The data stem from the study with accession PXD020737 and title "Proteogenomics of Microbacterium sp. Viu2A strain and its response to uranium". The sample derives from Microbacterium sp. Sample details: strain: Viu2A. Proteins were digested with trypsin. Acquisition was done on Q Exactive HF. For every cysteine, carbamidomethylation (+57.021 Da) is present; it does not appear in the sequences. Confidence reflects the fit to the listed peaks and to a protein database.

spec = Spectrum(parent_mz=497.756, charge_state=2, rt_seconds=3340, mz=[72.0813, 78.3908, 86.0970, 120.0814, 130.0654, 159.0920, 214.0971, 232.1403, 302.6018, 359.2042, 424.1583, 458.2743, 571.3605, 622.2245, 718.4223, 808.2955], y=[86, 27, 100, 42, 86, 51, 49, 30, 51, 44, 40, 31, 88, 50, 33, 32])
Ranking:
1. M(+15.99)EFIVPSR (prob. 99%)
Formula: C44H71N11O13S
Cleavages seen: 4 of 7
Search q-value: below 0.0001
Source protein: Translational GTPase TypA (typA, A0ACD4B2Q7)
Protein positions: 466-473
Order not fixed by the main ion series: M1-E2, P6-R8
Annotated peaks: imm(L/I) = 86.0970, y5 = 571.3605, imm(V) = 72.0813, y3 = 359.2042, imm(F) = 120.0814, b3 = 424.1583, y6 = 718.4223, y4 = 458.2743